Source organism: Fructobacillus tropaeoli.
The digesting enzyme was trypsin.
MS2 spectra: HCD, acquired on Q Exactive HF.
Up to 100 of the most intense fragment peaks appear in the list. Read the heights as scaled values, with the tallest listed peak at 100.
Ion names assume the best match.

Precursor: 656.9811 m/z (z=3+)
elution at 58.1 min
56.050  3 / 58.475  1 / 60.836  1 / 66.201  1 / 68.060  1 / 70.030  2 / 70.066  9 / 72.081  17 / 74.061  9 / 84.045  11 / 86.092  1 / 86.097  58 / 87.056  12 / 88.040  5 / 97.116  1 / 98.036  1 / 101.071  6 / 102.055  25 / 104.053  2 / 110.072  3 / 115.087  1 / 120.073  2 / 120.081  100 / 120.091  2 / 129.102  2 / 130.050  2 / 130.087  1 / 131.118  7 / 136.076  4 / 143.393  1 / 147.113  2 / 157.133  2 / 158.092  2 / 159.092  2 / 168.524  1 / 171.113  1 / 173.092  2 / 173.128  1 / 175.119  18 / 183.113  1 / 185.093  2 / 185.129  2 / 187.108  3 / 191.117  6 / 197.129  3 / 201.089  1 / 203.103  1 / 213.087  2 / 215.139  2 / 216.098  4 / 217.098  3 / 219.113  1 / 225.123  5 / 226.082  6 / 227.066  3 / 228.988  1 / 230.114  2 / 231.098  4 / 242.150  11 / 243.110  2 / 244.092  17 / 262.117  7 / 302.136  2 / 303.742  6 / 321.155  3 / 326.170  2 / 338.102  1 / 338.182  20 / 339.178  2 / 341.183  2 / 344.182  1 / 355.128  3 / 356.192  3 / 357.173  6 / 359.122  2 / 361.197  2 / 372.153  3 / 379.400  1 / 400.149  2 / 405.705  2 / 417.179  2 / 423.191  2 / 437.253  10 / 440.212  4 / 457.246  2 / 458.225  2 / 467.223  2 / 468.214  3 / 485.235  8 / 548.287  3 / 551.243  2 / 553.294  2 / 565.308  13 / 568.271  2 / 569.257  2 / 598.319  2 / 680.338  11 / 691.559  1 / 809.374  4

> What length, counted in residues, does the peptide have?
Peptide length = 16 residues.

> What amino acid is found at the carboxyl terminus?
Arginine, written R.

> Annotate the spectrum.
y1 +R = 175.119, y2 +Y = 338.182, y3 +V = 437.253, y4 +Q = 565.308, y5 +D = 680.338, y6 +E = 809.374, b2 +LQ = 242.150, b3 +N = 356.192, b4 +E = 485.235, b5 +L = 598.319, y1-17 = 158.092, y2-17 = 321.155, y4-17 = 548.287, b2-17 = 225.123, b4-18 = 467.223, b4-17 = 468.214, internal EA-28 = 173.092, internal AF-28 = 191.117, internal LT-18 = 197.129, internal EA = 201.089, internal TE-28 = 203.103, internal TE-18 = 213.087, internal LT = 215.139, internal NE-28 = 216.098, internal AF = 219.113, internal NE-18 = 226.082, internal TE = 231.098, internal QN = 243.110, internal NE = 244.092, internal FN = 262.117, internal TEA = 302.136, internal ELT-18 = 326.170, internal ELT = 344.182, internal NED = 359.122, internal QNE = 372.153, internal NELT = 458.225, Imm-V = 72.081, Imm-T = 74.061, Imm-E-18 = 84.045, Imm-L/I = 86.097, Imm-N = 87.056, Imm-D = 88.040, Imm-Q = 101.071, Imm-E = 102.055, Imm-F = 120.081, Imm-Y = 136.076

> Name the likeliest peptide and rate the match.
#1 LQNELTEAFNEDQVYR, 99%

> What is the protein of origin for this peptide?
Glucose-6-phosphate 1-dehydrogenase (zwf, A0ABN9YYD4), residues 160 to 175.

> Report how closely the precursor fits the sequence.
A theoretical m/z of 656.9814 puts the error at -0.5 ppm.

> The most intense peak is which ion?
The peak at m/z 120.081 is the ion Imm-F, which here means the immonium ion of phenylalanine.